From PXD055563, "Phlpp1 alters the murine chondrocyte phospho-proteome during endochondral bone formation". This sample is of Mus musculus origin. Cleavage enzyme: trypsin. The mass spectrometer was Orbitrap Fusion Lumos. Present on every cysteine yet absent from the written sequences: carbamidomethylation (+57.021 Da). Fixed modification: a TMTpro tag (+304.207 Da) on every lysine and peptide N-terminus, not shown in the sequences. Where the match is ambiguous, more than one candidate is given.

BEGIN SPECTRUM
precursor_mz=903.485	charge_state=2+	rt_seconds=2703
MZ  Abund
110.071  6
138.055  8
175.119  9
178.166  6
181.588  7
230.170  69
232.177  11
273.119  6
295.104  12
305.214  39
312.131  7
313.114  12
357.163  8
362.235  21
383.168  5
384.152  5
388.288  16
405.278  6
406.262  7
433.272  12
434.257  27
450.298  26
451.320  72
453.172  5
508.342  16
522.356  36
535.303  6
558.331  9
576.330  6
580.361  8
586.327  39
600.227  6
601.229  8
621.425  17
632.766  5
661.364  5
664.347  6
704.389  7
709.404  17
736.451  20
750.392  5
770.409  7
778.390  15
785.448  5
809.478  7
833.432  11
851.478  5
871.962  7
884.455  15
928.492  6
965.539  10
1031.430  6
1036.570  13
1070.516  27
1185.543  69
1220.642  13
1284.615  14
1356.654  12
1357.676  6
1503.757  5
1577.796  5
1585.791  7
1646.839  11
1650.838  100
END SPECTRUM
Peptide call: GAH[Oxidation]PSGGADDVAK [75%]
Precursor neutral mass: 1804.955 Da
Ion assignments: y1 at 451.320, b10 at 1185.543, b3 at 586.327, whole tag at 305.214, y2 at 522.356, b9 at 1070.516, b1 at 362.235, y4 at 736.451, y3 at 621.425, b7 at 884.455, b11 at 1284.615, y10 at 1220.642, b2 at 433.272, a3 at 558.331, b5 at 770.409, a2 at 405.278, SGGA internal at 273.119, immonium H at 110.071, y5 at 851.478